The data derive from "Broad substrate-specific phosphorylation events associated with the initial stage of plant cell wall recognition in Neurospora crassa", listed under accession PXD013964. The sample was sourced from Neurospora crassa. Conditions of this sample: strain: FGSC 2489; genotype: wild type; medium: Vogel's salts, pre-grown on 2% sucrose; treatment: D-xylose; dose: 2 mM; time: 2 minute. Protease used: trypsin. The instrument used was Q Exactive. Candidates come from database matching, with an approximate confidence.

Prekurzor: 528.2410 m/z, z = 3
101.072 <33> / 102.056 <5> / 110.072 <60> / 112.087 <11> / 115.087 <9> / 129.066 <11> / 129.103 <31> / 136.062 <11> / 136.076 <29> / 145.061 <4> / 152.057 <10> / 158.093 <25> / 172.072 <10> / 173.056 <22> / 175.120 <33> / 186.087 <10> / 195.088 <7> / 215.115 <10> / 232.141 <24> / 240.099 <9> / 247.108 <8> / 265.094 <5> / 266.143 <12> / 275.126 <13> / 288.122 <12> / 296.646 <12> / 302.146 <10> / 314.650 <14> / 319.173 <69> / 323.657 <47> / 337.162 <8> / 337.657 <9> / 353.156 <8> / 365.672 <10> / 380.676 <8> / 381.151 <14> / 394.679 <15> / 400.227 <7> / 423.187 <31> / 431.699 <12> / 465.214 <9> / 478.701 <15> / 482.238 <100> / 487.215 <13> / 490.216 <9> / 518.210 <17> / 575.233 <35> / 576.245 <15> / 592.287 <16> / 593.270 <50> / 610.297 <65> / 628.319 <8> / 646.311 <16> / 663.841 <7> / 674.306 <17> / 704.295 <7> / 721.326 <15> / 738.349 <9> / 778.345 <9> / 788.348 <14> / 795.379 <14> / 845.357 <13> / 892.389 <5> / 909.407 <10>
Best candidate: DGAHHGVNGQQYSGR
Match probability: 0.99
Modified residues: none
Molecular formula: C64H95N25O23
Explained intensity: 79%
From protein: HTH La-type RNA-binding domain-containing protein (NCU02720, Q7SGC9)
Residues: 455-469
Precursor neutral mass: 1581.701 Da
Residues the ladder does not order: D1-G2, A3-H4
Peak identities:
m/z 101.072: imm Q
m/z 110.072: imm H
m/z 112.087: imm R-NH3
m/z 129.066: internal GA
m/z 136.076: imm Y
m/z 145.061: a2
m/z 158.093: y1-NH3
m/z 172.072: internal NG
m/z 173.056: b2
m/z 175.120: y1
m/z 186.087: internal GQ
m/z 195.088: internal HG
m/z 215.115: y2-NH3
m/z 232.141: y2
m/z 275.126: internal HH
m/z 288.122: b6++
m/z 296.646: y5-H2O++
m/z 302.146: y3-NH3
m/z 319.173: y3
m/z 337.657: b7++
m/z 353.156: a4
m/z 381.151: b4
m/z 394.679: b8++
m/z 423.187: b9++
m/z 465.214: y4-NH3
m/z 478.701: b10-NH3++
m/z 482.238: y4
m/z 487.215: b10++
m/z 490.216: a5
m/z 518.210: b5
m/z 575.233: b6
m/z 592.287: y5-H2O
m/z 593.270: y5-NH3
m/z 610.297: y5
m/z 646.311: a7
m/z 674.306: b7
m/z 721.326: y6-NH3
m/z 738.349: y6
m/z 778.345: y7-NH3
m/z 788.348: b8
m/z 795.379: y7
m/z 845.357: b9
m/z 892.389: y8-NH3
m/z 909.407: y8